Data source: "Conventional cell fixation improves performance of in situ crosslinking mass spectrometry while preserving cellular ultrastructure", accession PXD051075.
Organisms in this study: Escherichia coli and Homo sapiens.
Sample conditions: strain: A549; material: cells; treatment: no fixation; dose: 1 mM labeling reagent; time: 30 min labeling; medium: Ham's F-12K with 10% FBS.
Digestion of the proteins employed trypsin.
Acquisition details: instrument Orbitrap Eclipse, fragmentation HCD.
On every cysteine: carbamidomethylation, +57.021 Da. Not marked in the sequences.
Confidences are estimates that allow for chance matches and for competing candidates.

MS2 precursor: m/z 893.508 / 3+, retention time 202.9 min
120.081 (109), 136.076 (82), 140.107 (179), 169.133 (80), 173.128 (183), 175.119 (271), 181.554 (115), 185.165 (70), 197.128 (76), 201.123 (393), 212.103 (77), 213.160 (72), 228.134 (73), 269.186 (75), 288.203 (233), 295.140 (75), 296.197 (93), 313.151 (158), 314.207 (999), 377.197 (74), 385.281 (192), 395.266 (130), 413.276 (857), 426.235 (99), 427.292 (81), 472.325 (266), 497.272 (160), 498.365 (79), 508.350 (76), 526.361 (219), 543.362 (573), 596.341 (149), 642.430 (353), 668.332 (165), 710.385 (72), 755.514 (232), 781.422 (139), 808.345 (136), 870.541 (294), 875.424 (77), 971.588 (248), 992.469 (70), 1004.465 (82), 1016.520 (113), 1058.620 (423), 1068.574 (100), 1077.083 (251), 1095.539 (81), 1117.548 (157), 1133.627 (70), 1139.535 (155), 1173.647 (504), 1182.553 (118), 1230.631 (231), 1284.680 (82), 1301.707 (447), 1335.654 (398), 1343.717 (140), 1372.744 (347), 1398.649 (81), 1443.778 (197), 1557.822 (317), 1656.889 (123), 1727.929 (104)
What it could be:
1. SLLVIPNTLAVNAAQDSTDLVAK[Propionyl]LR (confidence 90%)
PTMs: propionylation on K23 | Chemical formula: C118H204N32O38 | Protein's organism: Homo sapiens | Neutral mass: 2677.502 Da
Peaks accounted for: 173.128 (a2), 175.119 (y1), 185.165 (internal-LV-28), 201.123 (b2), 212.103 (internal-PN), 213.160 (internal-LV), 288.203 (y2), 295.140 (internal-PNT-18), 296.197 (b3-18), 313.151 (internal-PNT), 314.207 (b3), 385.281 (a4), 395.266 (b4-18), 413.276 (b4), 426.235 (internal-IPNT), 472.325 (y3), 497.272 (internal-PNTLA), 498.365 (a5), 508.350 (b5-18), 526.361 (b5), 543.362 (y4), 596.341 (internal-PNTLAV), 642.430 (y5), 755.514 (y6), 870.541 (y7), 971.588 (y8), 1058.620 (y9), 1068.574 (y20-17(2+)), 1077.083 (y20(2+)), 1133.627 (y21(2+)), 1173.647 (y10), 1284.680 (y11-17), 1301.707 (y11), 1372.744 (y12), 1443.778 (y13), 1557.822 (y14), 1656.889 (y15), 1727.929 (y16)